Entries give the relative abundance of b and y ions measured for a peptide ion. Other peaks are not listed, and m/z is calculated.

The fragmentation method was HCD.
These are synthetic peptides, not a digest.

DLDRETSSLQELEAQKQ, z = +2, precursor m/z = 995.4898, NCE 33
Mz 275.171, rel_int 100, ion y_2 / Mz 1274.586, rel_int 55, ion b_11 / Mz 637.797, rel_int 49, ion b_11²⁺ / Mz 1017.485, rel_int 43, ion b_9 / Mz 1145.543, rel_int 38, ion b_10
Mz 474.267, rel_int 26, ion y_4 / Mz 904.401, rel_int 25, ion b_8 / Mz 500.246, rel_int 25, ion b_4 / Mz 147.076, rel_int 21, ion y_1 / Mz 573.275, rel_int 21, ion b_10²⁺
Mz 403.230, rel_int 18, ion y_3 / Mz 603.310, rel_int 16, ion y_5 / Mz 629.289, rel_int 16, ion b_5 / Mz 730.337, rel_int 14, ion b_6 / Mz 817.369, rel_int 14, ion b_7
Mz 1387.670, rel_int 11, ion b_12 / Mz 716.394, rel_int 10, ion y_6 / Mz 937.976, rel_int 8, ion y_16²⁺ / Mz 694.339, rel_int 8, ion b_12²⁺ / Mz 509.246, rel_int 8, ion b_9²⁺
Mz 823.921, rel_int 8, ion y_14²⁺ / Mz 845.436, rel_int 7, ion y_7 / Mz 1516.713, rel_int 7, ion b_13 / Mz 758.860, rel_int 5, ion b_13²⁺ / Mz 229.118, rel_int 5, ion b_2
Mz 452.704, rel_int 4, ion b_8²⁺ / Mz 973.495, rel_int 4, ion y_8 / Mz 1086.579, rel_int 3, ion y_9 / Mz 1260.643, rel_int 2, ion y_11 / Mz 922.455, rel_int 2, ion b_16²⁺
Mz 344.145, rel_int 2, ion b_3 / Mz 681.349, rel_int 1, ion y_12²⁺ / Mz 858.408, rel_int 1, ion b_15²⁺ / Mz 1587.750, rel_int 1, ion b_14 / Mz 794.378, rel_int 1, ion b_14²⁺

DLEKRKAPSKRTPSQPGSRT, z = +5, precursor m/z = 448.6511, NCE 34
Mz 259.140, rel_int 100, ion y_5²⁺ / Mz 517.273, rel_int 84, ion y_5 / Mz 420.220, rel_int 74, ion y_4 / Mz 532.306, rel_int 27, ion b_14³⁺ / Mz 363.199, rel_int 17, ion y_3
Mz 574.992, rel_int 13, ion b_15³⁺ / Mz 229.118, rel_int 9, ion b_2 / Mz 385.730, rel_int 4, ion b_6²⁺ / Mz 503.295, rel_int 3, ion b_13³⁺ / Mz 276.167, rel_int 3, ion y_2
Mz 469.775, rel_int 2, ion b_8²⁺ / Mz 470.944, rel_int 2, ion b_12³⁺ / Mz 437.261, rel_int 2, ion b_11³⁺ / Mz 841.489, rel_int 2, ion b_7 / Mz 358.161, rel_int 2, ion b_3
Mz 513.291, rel_int 1, ion b_9²⁺ / Mz 321.682, rel_int 1, ion b_5²⁺ / Mz 797.955, rel_int 1, ion b_14²⁺ / Mz 385.228, rel_int 1, ion b_10³⁺ / Mz 754.439, rel_int 1, ion b_13²⁺
Mz 120.066, rel_int 1, ion y_1 / Mz 770.452, rel_int 1, ion b_6 / Mz 182.103, rel_int 1, ion y_3²⁺ / Mz 342.529, rel_int 1, ion b_9³⁺ / Mz 577.338, rel_int 1, ion b_10²⁺
Mz 210.614, rel_int 1, ion y_4²⁺ / Mz 313.519, rel_int 1, ion b_8³⁺

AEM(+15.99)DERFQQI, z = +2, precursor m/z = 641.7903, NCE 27
Mz 1023.420, rel_int 100, ion b_8 / Mz 1082.494, rel_int 39, ion y_8 / Mz 935.458, rel_int 38, ion y_7 / Mz 576.243, rel_int 36, ion b_9²⁺ / Mz 201.087, rel_int 35, ion b_2
Mz 512.214, rel_int 31, ion b_8²⁺ / Mz 260.160, rel_int 27, ion y_2 / Mz 748.293, rel_int 26, ion b_6 / Mz 895.361, rel_int 25, ion b_7 / Mz 820.431, rel_int 15, ion y_6
Mz 1151.479, rel_int 15, ion b_9 / Mz 691.389, rel_int 14, ion y_5 / Mz 348.122, rel_int 9, ion b_3 / Mz 132.102, rel_int 8, ion y_1 / Mz 541.750, rel_int 6, ion y_8²⁺
Mz 463.149, rel_int 5, ion b_4 / Mz 606.272, rel_int 5, ion y_9²⁺

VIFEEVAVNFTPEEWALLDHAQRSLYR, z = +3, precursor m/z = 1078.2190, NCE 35
Mz 1030.554, rel_int 100, ion y_8 / Mz 1258.638, rel_int 86, ion y_21²⁺ / Mz 1173.585, rel_int 75, ion y_19²⁺ / Mz 213.160, rel_int 63, ion b_2 / Mz 175.119, rel_int 57, ion y_1
Mz 1223.119, rel_int 52, ion y_20²⁺ / Mz 515.781, rel_int 51, ion y_8²⁺ / Mz 992.505, rel_int 49, ion y_16²⁺ / Mz 1116.563, rel_int 37, ion y_18²⁺ / Mz 1043.029, rel_int 33, ion y_17²⁺
Mz 618.313, rel_int 33, ion b_5 / Mz 1308.172, rel_int 32, ion y_22²⁺ / Mz 879.458, rel_int 23, ion y_14²⁺ / Mz 489.271, rel_int 22, ion b_4 / Mz 814.936, rel_int 20, ion y_13²⁺
Mz 1372.693, rel_int 17, ion y_23²⁺ / Mz 360.228, rel_int 16, ion b_3 / Mz 717.382, rel_int 16, ion b_6 / Mz 788.419, rel_int 14, ion b_7 / Mz 1145.581, rel_int 13, ion y_9

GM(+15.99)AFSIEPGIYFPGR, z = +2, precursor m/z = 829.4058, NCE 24
Mz 906.483, rel_int 100, ion y_8 / Mz 1035.526, rel_int 44, ion y_9 / Mz 329.193, rel_int 43, ion y_3 / Mz 276.101, rel_int 33, ion b_3 / Mz 1235.642, rel_int 28, ion y_11
Mz 476.262, rel_int 21, ion y_4 / Mz 752.328, rel_int 19, ion b_7 / Mz 639.325, rel_int 19, ion y_5 / Mz 205.064, rel_int 16, ion b_2 / Mz 423.170, rel_int 15, ion b_4
Mz 1148.610, rel_int 15, ion y_10 / Mz 623.286, rel_int 13, ion b_6 / Mz 510.202, rel_int 10, ion b_5 / Mz 1382.710, rel_int 8, ion y_12 / Mz 1329.618, rel_int 7, ion b_12
Mz 1019.487, rel_int 7, ion b_10 / Mz 1182.550, rel_int 5, ion b_11 / Mz 1453.747, rel_int 5, ion y_13 / Mz 809.430, rel_int 4, ion y_7 / Mz 727.377, rel_int 4, ion y_13²⁺
Mz 691.859, rel_int 3, ion y_12²⁺ / Mz 453.745, rel_int 2, ion y_8²⁺ / Mz 232.140, rel_int 2, ion y_2 / Mz 175.119, rel_int 1, ion y_1 / Mz 849.381, rel_int 1, ion b_8
Mz 518.267, rel_int 1, ion y_9²⁺ / Mz 618.325, rel_int 1, ion y_11²⁺ / Mz 800.895, rel_int 1, ion y_14²⁺ / Mz 574.809, rel_int 1, ion y_10²⁺ / Mz 1426.671, rel_int 1, ion b_13

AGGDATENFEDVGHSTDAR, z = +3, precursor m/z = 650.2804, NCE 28
Mz 789.345, rel_int 100, ion y_14²⁺ / Mz 246.156, rel_int 59, ion y_2 / Mz 674.300, rel_int 58, ion y_12²⁺ / Mz 738.821, rel_int 54, ion y_13²⁺ / Mz 824.864, rel_int 50, ion y_15²⁺
Mz 301.114, rel_int 35, ion b_4 / Mz 743.343, rel_int 24, ion y_7 / Mz 617.278, rel_int 23, ion y_11²⁺ / Mz 129.066, rel_int 21, ion b_2 / Mz 372.151, rel_int 19, ion b_5
Mz 910.888, rel_int 15, ion y_17²⁺ / Mz 186.087, rel_int 14, ion b_3 / Mz 549.263, rel_int 14, ion y_5 / Mz 421.709, rel_int 14, ion y_8²⁺ / Mz 939.398, rel_int 13, ion y_18²⁺
Mz 543.744, rel_int 13, ion y_10²⁺ / Mz 842.411, rel_int 12, ion y_8 / Mz 882.377, rel_int 10, ion y_16²⁺ / Mz 957.438, rel_int 10, ion y_9 / Mz 686.322, rel_int 9, ion y_6
Mz 1086.481, rel_int 8, ion y_10 / Mz 343.664, rel_int 6, ion y_6²⁺ / Mz 479.223, rel_int 6, ion y_9²⁺ / Mz 175.119, rel_int 5, ion y_1 / Mz 852.343, rel_int 5, ion b_17²⁺
Mz 462.231, rel_int 4, ion y_4 / Mz 361.183, rel_int 3, ion y_3

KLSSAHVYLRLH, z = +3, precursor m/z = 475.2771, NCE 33
Mz 156.077, rel_int 100, ion y_1 / Mz 701.409, rel_int 15, ion y_5 / Mz 469.272, rel_int 8, ion y_7²⁺ / Mz 648.365, rel_int 8, ion y_11²⁺ / Mz 591.823, rel_int 8, ion y_10²⁺
Mz 800.478, rel_int 7, ion y_6 / Mz 538.346, rel_int 5, ion y_4 / Mz 269.161, rel_int 5, ion y_2 / Mz 624.346, rel_int 4, ion b_6 / Mz 425.262, rel_int 4, ion y_3
Mz 312.677, rel_int 3, ion b_6²⁺ / Mz 487.287, rel_int 2, ion b_5 / Mz 548.307, rel_int 2, ion y_9²⁺ / Mz 400.742, rel_int 2, ion y_6²⁺ / Mz 242.186, rel_int 2, ion b_2
Mz 362.211, rel_int 1, ion b_7²⁺ / Mz 504.791, rel_int 1, ion y_8²⁺ / Mz 937.537, rel_int 1, ion y_7 / Mz 351.208, rel_int 1, ion y_5²⁺ / Mz 578.335, rel_int 1, ion b_10²⁺
Mz 723.415, rel_int 1, ion b_7

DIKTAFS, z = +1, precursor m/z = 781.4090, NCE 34
Mz 458.261, rel_int 100, ion b_4 / Mz 529.298, rel_int 66, ion b_5 / Mz 253.118, rel_int 61, ion y_2 / Mz 553.298, rel_int 61, ion y_5 / Mz 357.213, rel_int 32, ion b_3
Mz 676.366, rel_int 32, ion b_6 / Mz 229.118, rel_int 26, ion b_2 / Mz 666.382, rel_int 9, ion y_6 / Mz 106.050, rel_int 9, ion y_1 / Mz 425.203, rel_int 6, ion y_4

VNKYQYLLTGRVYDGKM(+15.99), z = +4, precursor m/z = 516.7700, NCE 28
Mz 578.295, rel_int 100, ion y_10²⁺ / Mz 655.668, rel_int 81, ion y_16³⁺ / Mz 521.753, rel_int 56, ion y_9²⁺ / Mz 166.053, rel_int 45, ion y_1 / Mz 634.837, rel_int 27, ion y_11²⁺
Mz 617.654, rel_int 26, ion y_15³⁺ / Mz 471.229, rel_int 17, ion y_8²⁺ / Mz 796.399, rel_int 16, ion b_6 / Mz 351.170, rel_int 14, ion y_3 / Mz 716.369, rel_int 14, ion y_12²⁺
Mz 633.336, rel_int 10, ion b_5 / Mz 861.930, rel_int 9, ion y_14²⁺ / Mz 398.703, rel_int 7, ion b_6²⁺ / Mz 780.398, rel_int 6, ion y_13²⁺ / Mz 909.483, rel_int 6, ion b_7
Mz 385.866, rel_int 6, ion y_10³⁺ / Mz 455.245, rel_int 5, ion b_7²⁺ / Mz 466.197, rel_int 3, ion y_4 / Mz 214.119, rel_int 3, ion b_2 / Mz 294.148, rel_int 2, ion y_2

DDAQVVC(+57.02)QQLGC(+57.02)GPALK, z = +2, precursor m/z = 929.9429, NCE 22
Mz 1231.592, rel_int 100, ion y_11 / Mz 529.225, rel_int 94, ion b_5 / Mz 1330.661, rel_int 83, ion y_12 / Mz 702.360, rel_int 73, ion y_7 / Mz 628.294, rel_int 62, ion b_6
Mz 430.157, rel_int 58, ion b_4 / Mz 815.444, rel_int 36, ion y_8 / Mz 485.308, rel_int 35, ion y_5 / Mz 1157.526, rel_int 29, ion b_10 / Mz 1071.562, rel_int 25, ion y_10
Mz 943.503, rel_int 23, ion y_9 / Mz 1429.729, rel_int 22, ion y_13 / Mz 645.339, rel_int 18, ion y_6 / Mz 779.397, rel_int 18, ion y_14²⁺ / Mz 428.287, rel_int 18, ion y_4
Mz 1044.442, rel_int 17, ion b_9 / Mz 260.197, rel_int 15, ion y_2 / Mz 147.113, rel_int 14, ion y_1 / Mz 302.098, rel_int 14, ion b_3 / Mz 788.324, rel_int 13, ion b_7
Mz 916.383, rel_int 11, ion b_8 / Mz 1214.547, rel_int 11, ion b_11 / Mz 814.916, rel_int 11, ion y_15²⁺ / Mz 1374.578, rel_int 10, ion b_12 / Mz 715.368, rel_int 7, ion y_13²⁺
Mz 1712.773, rel_int 7, ion b_16 / Mz 1431.599, rel_int 5, ion b_13 / Mz 231.061, rel_int 5, ion b_2 / Mz 1599.689, rel_int 5, ion b_15 / Mz 665.834, rel_int 3, ion y_12²⁺
Mz 616.300, rel_int 3, ion y_11²⁺ / Mz 1557.788, rel_int 1, ion y_14 / Mz 331.234, rel_int 1, ion y_3

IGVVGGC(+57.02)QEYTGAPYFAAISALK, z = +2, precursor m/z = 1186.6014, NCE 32
Mz 1080.609, rel_int 100, ion y_10 / Mz 418.266, rel_int 59, ion y_4 / Mz 270.181, rel_int 48, ion b_3 / Mz 1208.667, rel_int 40, ion y_12 / Mz 1309.715, rel_int 33, ion y_13
Mz 1292.594, rel_int 27, ion b_13 / Mz 673.424, rel_int 27, ion y_7 / Mz 1472.778, rel_int 27, ion y_14 / Mz 531.350, rel_int 23, ion y_5 / Mz 260.197, rel_int 22, ion y_2
Mz 602.387, rel_int 22, ion y_6 / Mz 820.493, rel_int 20, ion y_8 / Mz 900.424, rel_int 17, ion b_9 / Mz 331.234, rel_int 15, ion y_3 / Mz 147.113, rel_int 14, ion y_1
Mz 171.113, rel_int 14, ion b_2 / Mz 369.250, rel_int 11, ion b_4

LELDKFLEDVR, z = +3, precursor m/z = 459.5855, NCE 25
Mz 567.811, rel_int 100, ion y_9²⁺ / Mz 632.333, rel_int 50, ion y_10²⁺ / Mz 274.187, rel_int 31, ion y_2 / Mz 243.134, rel_int 31, ion b_2 / Mz 511.269, rel_int 15, ion y_8²⁺
Mz 778.409, rel_int 15, ion y_6 / Mz 518.257, rel_int 13, ion y_4 / Mz 453.756, rel_int 10, ion y_7²⁺ / Mz 631.341, rel_int 10, ion y_5 / Mz 389.214, rel_int 5, ion y_3
Mz 746.408, rel_int 5, ion b_6 / Mz 175.119, rel_int 4, ion y_1

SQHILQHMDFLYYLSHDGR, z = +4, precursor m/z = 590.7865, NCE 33
Mz 571.258, rel_int 100, ion y_5 / Mz 619.293, rel_int 53, ion b_10²⁺ / Mz 232.140, rel_int 53, ion y_2 / Mz 684.342, rel_int 51, ion y_6 / Mz 675.835, rel_int 42, ion b_11²⁺
Mz 847.406, rel_int 42, ion y_7 / Mz 347.167, rel_int 33, ion y_3 / Mz 484.226, rel_int 31, ion y_4 / Mz 1010.469, rel_int 30, ion y_8 / Mz 286.133, rel_int 27, ion y_5²⁺
Mz 353.157, rel_int 24, ion b_3 / Mz 545.759, rel_int 24, ion b_9²⁺ / Mz 242.617, rel_int 22, ion y_4²⁺ / Mz 757.366, rel_int 18, ion b_12²⁺ / Mz 422.725, rel_int 16, ion b_7²⁺
Mz 216.098, rel_int 16, ion b_2 / Mz 707.383, rel_int 16, ion b_6 / Mz 466.241, rel_int 16, ion b_4 / Mz 424.206, rel_int 13, ion y_7²⁺ / Mz 424.212, rel_int 13, ion y_10³⁺
Mz 175.119, rel_int 13, ion y_1 / Mz 342.675, rel_int 12, ion y_6²⁺ / Mz 505.738, rel_int 12, ion y_8²⁺ / Mz 579.325, rel_int 11, ion b_5 / Mz 758.848, rel_int 11, ion y_12²⁺
Mz 827.378, rel_int 10, ion y_13²⁺ / Mz 693.328, rel_int 9, ion y_11²⁺ / Mz 562.280, rel_int 9, ion y_9²⁺ / Mz 551.921, rel_int 8, ion y_13³⁺ / Mz 758.369, rel_int 8, ion y_18³⁺
Mz 632.302, rel_int 7, ion y_15³⁺ / Mz 635.814, rel_int 7, ion y_10²⁺ / Mz 715.683, rel_int 7, ion y_17³⁺ / Mz 488.245, rel_int 4, ion b_8²⁺ / Mz 844.442, rel_int 4, ion b_7
Mz 947.949, rel_int 3, ion y_15²⁺ / Mz 1350.662, rel_int 3, ion b_11 / Mz 506.234, rel_int 3, ion y_12³⁺ / Mz 1123.553, rel_int 3, ion y_9 / Mz 891.407, rel_int 3, ion y_14²⁺
Mz 1385.648, rel_int 2, ion y_11